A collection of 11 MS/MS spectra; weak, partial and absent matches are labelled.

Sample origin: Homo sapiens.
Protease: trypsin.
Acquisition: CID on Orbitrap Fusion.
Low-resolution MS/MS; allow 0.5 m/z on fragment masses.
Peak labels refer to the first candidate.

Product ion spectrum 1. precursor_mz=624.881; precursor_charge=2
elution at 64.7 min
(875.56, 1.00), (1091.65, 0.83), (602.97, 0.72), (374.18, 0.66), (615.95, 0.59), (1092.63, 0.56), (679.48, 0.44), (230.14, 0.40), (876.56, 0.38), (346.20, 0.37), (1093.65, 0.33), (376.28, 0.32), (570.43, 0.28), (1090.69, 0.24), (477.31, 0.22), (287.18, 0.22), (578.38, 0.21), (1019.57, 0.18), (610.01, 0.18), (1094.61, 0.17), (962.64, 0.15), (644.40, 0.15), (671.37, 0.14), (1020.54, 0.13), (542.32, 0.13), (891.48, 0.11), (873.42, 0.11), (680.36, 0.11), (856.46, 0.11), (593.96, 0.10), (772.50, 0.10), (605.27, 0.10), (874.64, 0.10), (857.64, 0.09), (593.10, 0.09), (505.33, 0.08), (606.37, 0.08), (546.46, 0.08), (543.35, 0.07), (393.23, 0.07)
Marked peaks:
y1 376.28
y2 477.31
y3 578.38
y4 679.48
y6 875.56
y7 962.64
b1 287.18
b2 374.18
b4 570.43
b5 671.37
b6 772.50
b7 873.42
a2 346.20
a4 542.32
precursor-H2O++ 615.95
y4 13C 680.36
y6 13C 876.56
Peptide matches: {"(tmt)-GSPVTTTK(tmt)": "99%"}
Theoretical neutral mass: 1247.7491 Da
Intensity explained: 52%
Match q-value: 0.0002
Protein match: G protein-regulated inducer of neurite outgrowth 1 (GPRIN1, Q7Z2K8)

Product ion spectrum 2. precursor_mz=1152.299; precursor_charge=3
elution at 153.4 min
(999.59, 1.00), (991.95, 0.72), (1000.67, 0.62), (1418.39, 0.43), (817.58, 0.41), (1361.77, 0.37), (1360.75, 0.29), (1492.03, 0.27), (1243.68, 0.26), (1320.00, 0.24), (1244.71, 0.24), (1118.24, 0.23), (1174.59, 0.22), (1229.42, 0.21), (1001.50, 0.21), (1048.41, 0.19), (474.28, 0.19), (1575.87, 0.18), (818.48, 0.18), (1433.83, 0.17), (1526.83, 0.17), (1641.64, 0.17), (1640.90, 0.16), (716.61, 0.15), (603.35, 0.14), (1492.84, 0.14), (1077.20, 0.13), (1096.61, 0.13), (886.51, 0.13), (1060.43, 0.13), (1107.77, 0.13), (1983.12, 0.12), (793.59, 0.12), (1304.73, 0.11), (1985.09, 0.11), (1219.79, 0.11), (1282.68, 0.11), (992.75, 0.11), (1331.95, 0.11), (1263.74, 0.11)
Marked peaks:
y4 474.28
y5 603.35
y7 817.58
y10 1174.59
y12 1360.75
b7 886.51
b8 999.59
b9 1096.61
b10 1243.68
b17++ 991.95
b18++ 1048.41
b23++ 1320.00
b29++ 1640.90
y14-H2O 1526.83
y22-H2O++ 1219.79
y6 or b5 716.61
y7 13C 818.48
b8 13C 1000.67
b10 13C 1244.71
Peptide matches: {"(tmt)-AQVTSGLLPFPEVTLQALGEDEITLESVLR": "90%"}
Theoretical neutral mass: 3453.8810 Da
Intensity explained: 60%
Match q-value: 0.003
Protein match: Protein ELYS (AHCTF1, Q8WYP5)

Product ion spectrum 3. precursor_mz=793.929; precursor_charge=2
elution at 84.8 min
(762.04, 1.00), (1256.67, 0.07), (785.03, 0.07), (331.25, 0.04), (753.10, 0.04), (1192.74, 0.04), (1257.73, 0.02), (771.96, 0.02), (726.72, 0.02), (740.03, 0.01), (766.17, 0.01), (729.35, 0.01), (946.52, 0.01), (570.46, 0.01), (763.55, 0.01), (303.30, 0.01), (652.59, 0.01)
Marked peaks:
y13 1256.67
b1 331.25
b4 570.46
a1 303.30
precursor-H2O++ 785.03
y13 13C 1257.73
Peptide matches: {"(tmt)-TPAAAAAM(ox)NLASPR": "60%", "other": "40%"}

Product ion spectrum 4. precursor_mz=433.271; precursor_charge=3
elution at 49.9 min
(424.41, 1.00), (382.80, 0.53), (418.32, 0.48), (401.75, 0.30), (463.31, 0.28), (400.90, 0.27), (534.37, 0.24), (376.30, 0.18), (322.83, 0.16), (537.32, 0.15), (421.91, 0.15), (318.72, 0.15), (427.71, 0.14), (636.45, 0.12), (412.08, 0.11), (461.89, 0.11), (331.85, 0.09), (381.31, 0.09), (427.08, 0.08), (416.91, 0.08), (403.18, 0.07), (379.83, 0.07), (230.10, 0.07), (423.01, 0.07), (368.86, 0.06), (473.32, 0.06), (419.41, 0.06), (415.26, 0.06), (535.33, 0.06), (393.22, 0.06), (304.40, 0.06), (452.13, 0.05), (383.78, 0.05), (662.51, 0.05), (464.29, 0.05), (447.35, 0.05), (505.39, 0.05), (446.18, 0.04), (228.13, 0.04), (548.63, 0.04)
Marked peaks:
y1 376.30
y2 463.31
y3 534.37
y4 662.51
y4++ 331.85
y5++ 381.31
b3 537.32
b4 636.45
b4++ 318.72
b5++ 382.80
b6++ 418.32
b7++ 461.89
y4-H2O++ 322.83
y6-H2O++ 421.91
y2 13C 464.29
y3 13C 535.33
Peptide matches: {"(tmt)-HAVVQASK(tmt)": "99%"}
Theoretical neutral mass: 1296.7920 Da
Intensity explained: 49%
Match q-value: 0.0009
Protein match: Copine-2 (CPNE2, Q96FN4)

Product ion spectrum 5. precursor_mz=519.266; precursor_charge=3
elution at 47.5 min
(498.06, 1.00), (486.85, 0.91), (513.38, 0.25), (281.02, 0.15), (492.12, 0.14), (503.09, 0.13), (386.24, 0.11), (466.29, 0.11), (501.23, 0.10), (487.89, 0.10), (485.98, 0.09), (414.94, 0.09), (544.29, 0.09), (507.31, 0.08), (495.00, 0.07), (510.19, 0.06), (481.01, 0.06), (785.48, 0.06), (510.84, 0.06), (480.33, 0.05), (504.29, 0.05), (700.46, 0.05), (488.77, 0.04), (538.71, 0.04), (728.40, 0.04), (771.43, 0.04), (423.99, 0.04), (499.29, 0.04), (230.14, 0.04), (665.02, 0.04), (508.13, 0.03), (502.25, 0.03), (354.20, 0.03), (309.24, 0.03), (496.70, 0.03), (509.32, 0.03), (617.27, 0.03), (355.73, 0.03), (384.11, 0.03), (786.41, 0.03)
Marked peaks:
y4 480.33
y5 617.27
y7 771.43
y8++ 414.94
b4 544.29
b6 728.40
b7 785.48
y7++ or y12+++ 386.24
precursor-H2O+++ 513.38
b7 13C 786.41
Peptide matches: {"(tmt)-GLSGPSGPGHM(ox)ASR": "90%"}
Theoretical neutral mass: 1554.7776 Da
Intensity explained: 18%
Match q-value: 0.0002
Protein match: Scaffold attachment factor B2 (SAFB2, Q14151)

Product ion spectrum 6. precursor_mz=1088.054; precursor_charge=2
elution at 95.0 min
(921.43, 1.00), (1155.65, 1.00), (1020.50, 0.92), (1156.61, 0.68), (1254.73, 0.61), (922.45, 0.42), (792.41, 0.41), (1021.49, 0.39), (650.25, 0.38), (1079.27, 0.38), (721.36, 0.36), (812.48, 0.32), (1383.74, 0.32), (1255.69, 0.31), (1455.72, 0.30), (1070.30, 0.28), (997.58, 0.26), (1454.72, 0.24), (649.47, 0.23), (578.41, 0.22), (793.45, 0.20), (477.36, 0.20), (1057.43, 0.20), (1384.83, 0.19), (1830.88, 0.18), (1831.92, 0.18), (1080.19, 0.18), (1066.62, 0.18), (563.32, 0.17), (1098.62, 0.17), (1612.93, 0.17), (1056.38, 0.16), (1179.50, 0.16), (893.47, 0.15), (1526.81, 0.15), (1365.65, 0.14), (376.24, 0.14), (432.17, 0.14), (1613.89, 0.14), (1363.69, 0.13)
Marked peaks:
y1 376.24
y2 477.36
y3 578.41
y4 649.47
y5 812.48
y7 997.58
y8 1098.62
y9 1155.65
y10 1254.73
y11 1383.74
y12 1454.72
y14 1612.93
y16 1830.88
b2 432.17
b3 563.32
b4 650.25
b5 721.36
b6 792.41
b7 921.43
b8 1020.50
b12 1363.69
b13 1526.81
y11-H2O 1365.65
a7 893.47
precursor-H2O++ 1079.27
b6 13C 793.45
b7 13C 922.45
b8 13C 1021.49
y9 13C 1156.61
y10 13C 1255.69
y11 13C 1384.83
y14 13C 1613.89
y16 13C 1831.92
Peptide matches: {"(tmt)-DSMSAAEVGTGQYATTK(tmt)": "99%"}
Theoretical neutral mass: 2174.0931 Da
Intensity explained: 88%
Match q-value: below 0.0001

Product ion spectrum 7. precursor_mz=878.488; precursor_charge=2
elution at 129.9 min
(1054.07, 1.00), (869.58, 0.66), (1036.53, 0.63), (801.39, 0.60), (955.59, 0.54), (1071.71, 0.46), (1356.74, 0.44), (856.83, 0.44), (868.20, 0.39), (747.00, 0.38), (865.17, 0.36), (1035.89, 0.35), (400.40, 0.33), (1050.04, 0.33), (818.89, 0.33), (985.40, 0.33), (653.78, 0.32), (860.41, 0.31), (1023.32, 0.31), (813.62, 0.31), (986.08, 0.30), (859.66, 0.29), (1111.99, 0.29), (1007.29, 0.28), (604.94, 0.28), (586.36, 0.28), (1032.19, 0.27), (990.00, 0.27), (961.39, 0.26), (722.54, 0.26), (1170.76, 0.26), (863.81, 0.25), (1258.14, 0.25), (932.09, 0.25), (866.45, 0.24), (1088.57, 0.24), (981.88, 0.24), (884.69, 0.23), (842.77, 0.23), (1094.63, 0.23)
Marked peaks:
y9 801.39
y14 1170.76
y15 1356.74
b2 400.40
b3 586.36
b6 813.62
b7 884.69
b8 955.59
b7-H2O 866.45
precursor-H2O++ 869.58
Peptide matches: {"(tmt)-AVWGGLAAPGASLGSGR": "90%"}
Theoretical neutral mass: 1754.9631 Da
Intensity explained: 28%
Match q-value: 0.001
Protein match: tRNA (guanosine(18)-2'-O)-methyltransferase TARBP1 (TARBP1, Q13395)

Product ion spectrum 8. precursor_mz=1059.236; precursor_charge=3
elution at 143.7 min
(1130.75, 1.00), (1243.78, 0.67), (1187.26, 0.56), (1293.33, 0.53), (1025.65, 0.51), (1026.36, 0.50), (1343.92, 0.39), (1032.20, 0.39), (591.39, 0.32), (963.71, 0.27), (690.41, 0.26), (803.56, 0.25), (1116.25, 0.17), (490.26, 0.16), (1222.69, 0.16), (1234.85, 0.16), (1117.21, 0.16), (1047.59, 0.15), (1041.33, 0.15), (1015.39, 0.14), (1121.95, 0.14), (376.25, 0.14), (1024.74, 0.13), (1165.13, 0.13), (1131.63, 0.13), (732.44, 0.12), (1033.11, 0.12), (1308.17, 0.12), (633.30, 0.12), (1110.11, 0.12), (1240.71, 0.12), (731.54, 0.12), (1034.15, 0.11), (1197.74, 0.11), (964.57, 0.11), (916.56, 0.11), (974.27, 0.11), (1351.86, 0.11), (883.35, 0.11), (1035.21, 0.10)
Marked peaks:
y1 376.25
y2 490.26
y3 591.39
y4 690.41
y5 803.56
y6 916.56
b9 1197.74
b17++ 1130.75
b18++ 1187.26
b19++ 1243.78
b20++ 1293.33
b21++ 1343.92
y21-H2O++ 1351.86
b19-H2O++ 1234.85
Peptide matches: {"(tmt)-LLTGNQDLLDNSYYEQYILVTNK(tmt)": "90%"}
Theoretical neutral mass: 3174.6854 Da
Intensity explained: 51%
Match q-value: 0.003
Protein match: Sterile alpha motif domain-containing protein 9 (SAMD9, Q5K651)

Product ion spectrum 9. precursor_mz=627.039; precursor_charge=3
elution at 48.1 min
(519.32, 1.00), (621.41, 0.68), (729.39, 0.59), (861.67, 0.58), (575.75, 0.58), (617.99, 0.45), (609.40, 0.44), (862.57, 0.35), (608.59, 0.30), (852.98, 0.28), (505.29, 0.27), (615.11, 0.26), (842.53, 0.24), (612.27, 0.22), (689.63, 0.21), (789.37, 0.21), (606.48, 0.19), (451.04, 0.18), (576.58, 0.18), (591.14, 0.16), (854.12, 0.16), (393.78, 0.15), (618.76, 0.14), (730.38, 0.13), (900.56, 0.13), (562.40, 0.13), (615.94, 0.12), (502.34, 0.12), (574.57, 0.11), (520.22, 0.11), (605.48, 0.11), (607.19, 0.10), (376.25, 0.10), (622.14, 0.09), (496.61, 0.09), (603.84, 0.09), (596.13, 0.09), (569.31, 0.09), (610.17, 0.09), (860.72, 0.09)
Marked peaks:
y4 502.34
y6 729.39
y7 842.53
b3++ 393.78
b4 900.56
b4++ 451.04
b5++ 519.32
b6++ 575.75
b8++ 689.63
b11++ 852.98
y5-H2O 612.27
precursor-H2O+++ 621.41
y6 13C 730.38
Peptide matches: {"(tmt)-K(tmt)QANHIVQQAQR": "99%"}
Theoretical neutral mass: 1878.0954 Da
Intensity explained: 47%
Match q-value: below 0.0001
Protein match: Pleckstrin homology-like domain family B member 2 (PHLDB2, Q86SQ0)

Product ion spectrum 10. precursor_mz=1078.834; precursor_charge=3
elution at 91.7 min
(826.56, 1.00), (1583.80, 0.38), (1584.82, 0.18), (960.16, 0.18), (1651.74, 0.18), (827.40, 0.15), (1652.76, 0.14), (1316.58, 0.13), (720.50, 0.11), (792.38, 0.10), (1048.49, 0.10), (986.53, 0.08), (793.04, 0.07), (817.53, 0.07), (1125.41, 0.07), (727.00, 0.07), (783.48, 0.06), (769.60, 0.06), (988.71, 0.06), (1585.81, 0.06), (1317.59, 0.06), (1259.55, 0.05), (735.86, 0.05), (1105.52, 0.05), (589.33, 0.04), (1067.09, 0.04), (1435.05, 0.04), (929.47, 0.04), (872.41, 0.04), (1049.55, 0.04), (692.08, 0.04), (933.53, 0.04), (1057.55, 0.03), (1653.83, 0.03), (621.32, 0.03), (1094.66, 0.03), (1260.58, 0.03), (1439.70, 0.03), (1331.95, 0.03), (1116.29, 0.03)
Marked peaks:
y10 872.41
y11 929.47
y12 986.53
y13 1057.55
y17++ 692.08
y18 1439.70
y18++ 720.50
y20 1651.74
y20++ 826.56
y23++ 960.16
y24++ 988.71
b9 933.53
b10 1048.49
b11 1105.52
b13 1259.55
b14 1316.58
b17 1583.80
b17++ 792.38
y20-H2O++ 817.53
b10 13C 1049.55
b13 13C 1260.58
b14 13C 1317.59
b17 13C 1584.82
y20 13C 1652.76
Peptide matches: {"(tmt)-GTGGSTGDADGPGGPGIPDGPGGNAGGPGEAGATGGR": "90%"}
Theoretical neutral mass: 3233.4772 Da
Intensity explained: 78%
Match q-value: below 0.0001

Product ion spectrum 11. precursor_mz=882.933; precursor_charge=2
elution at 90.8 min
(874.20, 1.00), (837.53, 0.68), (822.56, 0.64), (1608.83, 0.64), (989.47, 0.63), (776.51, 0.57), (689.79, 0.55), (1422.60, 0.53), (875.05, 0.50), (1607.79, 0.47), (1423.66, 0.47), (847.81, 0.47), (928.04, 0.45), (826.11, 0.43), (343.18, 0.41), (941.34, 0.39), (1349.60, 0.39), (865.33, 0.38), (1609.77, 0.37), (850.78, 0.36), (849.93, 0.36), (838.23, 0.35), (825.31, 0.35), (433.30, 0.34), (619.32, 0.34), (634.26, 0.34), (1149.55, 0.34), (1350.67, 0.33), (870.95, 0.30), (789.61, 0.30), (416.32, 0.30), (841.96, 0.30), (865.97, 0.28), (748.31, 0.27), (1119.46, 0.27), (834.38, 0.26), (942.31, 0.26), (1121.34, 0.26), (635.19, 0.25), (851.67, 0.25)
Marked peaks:
y3 416.32
y9 989.47
y13 1422.60
b1 343.18
b5 776.51
b9 1149.55
b11 1349.60
a4 619.32
a5 748.31
precursor-H2O++ 874.20
b11 13C 1350.67
y13 13C 1423.66
Peptide matches: {"(tmt)-LSC(cam)GEGGC(cam)VAELQR": "90%"}
Theoretical neutral mass: 1763.8497 Da
Intensity explained: 34%
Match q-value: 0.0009
Protein match: Zinc finger protein 292 (ZNF292, O60281)